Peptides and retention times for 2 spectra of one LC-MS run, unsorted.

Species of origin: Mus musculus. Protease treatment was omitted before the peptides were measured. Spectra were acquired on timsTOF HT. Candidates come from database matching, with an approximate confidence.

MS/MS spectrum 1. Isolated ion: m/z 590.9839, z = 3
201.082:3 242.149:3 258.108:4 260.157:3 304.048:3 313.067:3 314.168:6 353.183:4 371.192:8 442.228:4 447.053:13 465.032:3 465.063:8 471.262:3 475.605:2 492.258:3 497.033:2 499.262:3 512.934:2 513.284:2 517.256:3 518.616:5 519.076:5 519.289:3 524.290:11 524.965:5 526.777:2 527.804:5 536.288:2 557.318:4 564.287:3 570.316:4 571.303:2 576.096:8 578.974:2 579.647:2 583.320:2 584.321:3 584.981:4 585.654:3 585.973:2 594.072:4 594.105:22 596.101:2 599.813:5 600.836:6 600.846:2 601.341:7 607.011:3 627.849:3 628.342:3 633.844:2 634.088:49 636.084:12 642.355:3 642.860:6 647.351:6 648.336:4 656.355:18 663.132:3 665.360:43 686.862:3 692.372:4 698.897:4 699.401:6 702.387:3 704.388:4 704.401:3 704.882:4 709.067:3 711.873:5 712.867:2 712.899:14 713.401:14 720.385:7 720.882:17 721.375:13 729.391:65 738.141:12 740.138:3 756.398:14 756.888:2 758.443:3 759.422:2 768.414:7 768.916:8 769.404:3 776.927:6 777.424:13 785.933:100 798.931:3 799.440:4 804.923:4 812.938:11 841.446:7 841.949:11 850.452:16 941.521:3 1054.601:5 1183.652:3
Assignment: AELQESARQKLQELQ - very strong
What each peak is:
y2-H2O: 242.149
int. QE: 258.108
y2: 260.157
b3: 314.168
y3-H2O: 371.192
b4: 442.228
y8-NH3++: 513.284
y4: 517.256
y13+++: 524.290
y9++: 557.318
b10++: 571.303
parent-H2O+++: 584.981
y10++: 600.836
y10++ M+1: 601.341
b11++: 627.849
y11-H2O++: 656.355
y11++: 665.360
y12-H2O++: 720.385
y12-NH3++: 720.882
y12++: 729.391
b13++: 756.398
y6: 758.443
y13-H2O++: 776.927
y13-NH3++: 777.424
y13++: 785.933
b14++: 812.938
y14-H2O++: 841.446
y14-NH3++: 841.949
y14++: 850.452
y10-NH3: 1183.652
Retention time: 19.3 min

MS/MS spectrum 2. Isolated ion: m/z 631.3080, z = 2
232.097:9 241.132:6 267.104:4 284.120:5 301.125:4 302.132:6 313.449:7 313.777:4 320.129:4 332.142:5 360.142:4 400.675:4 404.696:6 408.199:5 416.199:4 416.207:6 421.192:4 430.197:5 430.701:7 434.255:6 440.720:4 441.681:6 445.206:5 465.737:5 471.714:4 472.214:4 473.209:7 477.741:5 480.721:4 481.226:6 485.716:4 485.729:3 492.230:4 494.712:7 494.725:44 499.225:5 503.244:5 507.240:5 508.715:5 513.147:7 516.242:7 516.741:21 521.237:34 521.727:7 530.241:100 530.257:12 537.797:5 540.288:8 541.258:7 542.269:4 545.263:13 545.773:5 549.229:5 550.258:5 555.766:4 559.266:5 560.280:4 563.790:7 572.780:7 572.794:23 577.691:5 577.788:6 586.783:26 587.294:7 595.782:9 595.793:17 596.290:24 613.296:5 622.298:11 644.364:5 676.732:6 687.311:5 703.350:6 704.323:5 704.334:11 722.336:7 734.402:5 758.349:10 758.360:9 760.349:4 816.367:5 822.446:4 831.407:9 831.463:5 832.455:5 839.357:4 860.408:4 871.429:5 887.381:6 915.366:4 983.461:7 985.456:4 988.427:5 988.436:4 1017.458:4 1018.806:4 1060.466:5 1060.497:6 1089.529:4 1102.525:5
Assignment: ATEEKYHEALA - very strong
What each peak is:
b3-H2O: 284.120
b3: 302.132
int. TEE: 360.142
b7-H2O++: 421.192
b7++: 430.197
b8-H2O++: 485.716
b8++: 494.725
b9-H2O++: 521.237
b9-NH3++: 521.727
b9++: 530.241
y5: 540.288
b5-H2O: 541.258
y9++: 545.263
b5: 559.266
b10-H2O++: 577.788
b10++: 586.783
y10++: 595.793
y10++ M+1: 596.290
parent-H2O++: 622.298
y6: 703.350
b6-H2O: 704.323
b6: 722.336
b8: 988.436
y9: 1089.529
Retention time: 8.4 min